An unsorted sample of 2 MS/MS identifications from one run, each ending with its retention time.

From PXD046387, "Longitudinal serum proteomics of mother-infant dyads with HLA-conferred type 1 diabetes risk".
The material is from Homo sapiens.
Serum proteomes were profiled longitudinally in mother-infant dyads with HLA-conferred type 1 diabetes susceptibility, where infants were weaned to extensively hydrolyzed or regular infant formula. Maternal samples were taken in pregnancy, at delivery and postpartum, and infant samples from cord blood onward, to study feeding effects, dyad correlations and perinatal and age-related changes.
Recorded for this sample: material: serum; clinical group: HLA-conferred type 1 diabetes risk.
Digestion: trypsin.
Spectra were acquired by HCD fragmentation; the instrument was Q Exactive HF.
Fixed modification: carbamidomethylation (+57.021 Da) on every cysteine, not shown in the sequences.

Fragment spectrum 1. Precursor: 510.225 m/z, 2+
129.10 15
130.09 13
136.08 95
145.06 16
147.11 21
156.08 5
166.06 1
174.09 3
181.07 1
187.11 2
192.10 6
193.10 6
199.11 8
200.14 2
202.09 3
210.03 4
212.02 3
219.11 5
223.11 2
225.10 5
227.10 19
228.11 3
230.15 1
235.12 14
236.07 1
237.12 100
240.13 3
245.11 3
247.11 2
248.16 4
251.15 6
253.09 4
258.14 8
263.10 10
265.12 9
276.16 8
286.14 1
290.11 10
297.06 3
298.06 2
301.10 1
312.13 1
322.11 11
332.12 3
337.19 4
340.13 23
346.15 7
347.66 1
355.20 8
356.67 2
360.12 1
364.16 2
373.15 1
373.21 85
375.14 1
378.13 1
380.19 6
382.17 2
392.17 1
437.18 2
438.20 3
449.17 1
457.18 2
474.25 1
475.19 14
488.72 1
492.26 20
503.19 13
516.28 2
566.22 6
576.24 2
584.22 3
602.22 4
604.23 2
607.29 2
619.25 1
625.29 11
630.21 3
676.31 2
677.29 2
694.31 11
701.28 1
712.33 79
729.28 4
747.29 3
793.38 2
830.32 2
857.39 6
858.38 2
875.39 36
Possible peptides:
- [Carbamyl]-TYSDHPEK (0.90)
Assigned peaks: y1-H2O (129.10), y1-NH3 (130.09), Y immonium (136.08), b1 (145.06), y1 (147.11), int. PE-CO (199.11), int. DH-CO (225.10), int. PE (227.10), int. HP (235.12), int. DH (253.09), y2-H2O (258.14), y2 (276.16), b2-H2O (290.11), int. SDH-H2O (322.11), int. SDH (340.13), int. HPE-H2O (346.15), y6-H2O++ (347.66), y3-H2O (355.20), y6++ (356.67), int. HPE (364.16), y3 (373.21), int. SDHP (437.18), y7++ (438.20), y4-H2O (492.26), int. YSDH (503.19), y5-H2O (607.29), y5 (625.29), y6-H2O (694.31), y6 (712.33), y7-H2O (857.39), y7 (875.39)
RT: 8.0 min

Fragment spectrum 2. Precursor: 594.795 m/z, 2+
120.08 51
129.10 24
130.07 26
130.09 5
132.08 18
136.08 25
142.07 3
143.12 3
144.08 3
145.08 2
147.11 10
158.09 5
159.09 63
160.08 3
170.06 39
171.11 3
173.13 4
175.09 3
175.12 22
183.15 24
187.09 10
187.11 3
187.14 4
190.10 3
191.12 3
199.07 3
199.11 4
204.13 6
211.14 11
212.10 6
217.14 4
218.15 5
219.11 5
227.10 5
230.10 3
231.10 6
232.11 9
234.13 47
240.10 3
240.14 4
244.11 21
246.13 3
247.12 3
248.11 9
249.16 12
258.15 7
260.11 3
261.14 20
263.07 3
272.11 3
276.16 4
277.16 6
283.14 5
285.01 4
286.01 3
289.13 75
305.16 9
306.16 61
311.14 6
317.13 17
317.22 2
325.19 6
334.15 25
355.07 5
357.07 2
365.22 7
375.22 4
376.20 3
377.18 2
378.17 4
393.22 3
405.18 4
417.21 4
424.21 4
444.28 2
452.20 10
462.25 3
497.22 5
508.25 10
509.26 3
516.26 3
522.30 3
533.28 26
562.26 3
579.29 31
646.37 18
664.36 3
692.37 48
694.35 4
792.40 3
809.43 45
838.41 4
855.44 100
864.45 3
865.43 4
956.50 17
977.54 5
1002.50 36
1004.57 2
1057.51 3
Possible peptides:
- WFYIAS[Formyl]AFR (0.90)
Assigned peaks: F immonium (120.08), Y immonium (136.08), y1-NH3 (158.09), W immonium (159.09), y1 (175.12), int. AF-CO (191.12), int. AF (219.11), int. FY-CO (283.14), y2-NH3 (305.16), a2 (306.16), int. FY (311.14), b2 (334.15), y3-NH3 (376.20), y3 (393.22), int. AS[Formyl]AF (405.18), b3 (497.22), y4 (508.25), y5-NH3 (562.26), y5 (579.29), y6 (692.37), y7-NH3 (838.41), y7 (855.44), y8 (1002.50)
RT: 35.2 min